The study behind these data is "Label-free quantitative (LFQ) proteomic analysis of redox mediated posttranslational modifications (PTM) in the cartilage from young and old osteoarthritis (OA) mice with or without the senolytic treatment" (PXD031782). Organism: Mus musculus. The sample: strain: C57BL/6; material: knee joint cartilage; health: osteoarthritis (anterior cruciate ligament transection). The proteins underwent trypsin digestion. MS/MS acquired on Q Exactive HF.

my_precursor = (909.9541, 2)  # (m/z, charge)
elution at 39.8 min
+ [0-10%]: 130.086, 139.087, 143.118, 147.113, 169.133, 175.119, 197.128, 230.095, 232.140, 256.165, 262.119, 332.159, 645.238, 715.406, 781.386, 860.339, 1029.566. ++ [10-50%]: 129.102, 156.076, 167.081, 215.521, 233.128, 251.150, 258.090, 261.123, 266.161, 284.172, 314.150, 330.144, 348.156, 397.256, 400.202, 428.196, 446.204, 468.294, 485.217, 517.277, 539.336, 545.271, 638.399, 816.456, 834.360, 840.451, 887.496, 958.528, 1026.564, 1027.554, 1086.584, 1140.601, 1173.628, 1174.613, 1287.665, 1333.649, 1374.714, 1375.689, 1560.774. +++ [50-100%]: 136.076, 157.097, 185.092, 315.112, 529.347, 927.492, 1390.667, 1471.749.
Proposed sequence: SPYPSFNVSSDVAALHK, 0.99
Elemental formula: C82H123N21O26 | Precursor error: -0.6 ppm | Matched intensity: 59% | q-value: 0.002 | From protein: Annexin A1 (Anxa1, P10107) | Protein's organism: Mus musculus | Peptide ends: one end was not made by the enzyme | Order not fixed by the main ion series: S1-P2, S10-D11
Matched peaks:
  129.10 y1-H2O+
  130.09 y1-NH3+
  136.08 immonium Y
  147.11 y1+
  157.10 a2+
  167.08 b2-H2O+
  185.09 b2+
  233.13 int(PY-CO)
  251.15 int(LH)
  256.17 int(AAL)
  261.12 int(PY)
  262.12 int(FN)
  266.16 y2-H2O+
  284.17 y2+
  314.15 int(PSF-H2O)
  330.14 b3-H2O+
  332.16 int(PSF)
  348.16 b3+
  397.26 y3+
  446.20 int(PSFN)
  468.29 y4+
  539.34 y5+
  545.27 int(PSFNV)
  638.40 y6+
  840.45 y8+
  927.49 y9+
  1026.56 y10+
  1140.60 y11+
  1287.67 y12+
  1374.71 y13+
  1471.75 y14+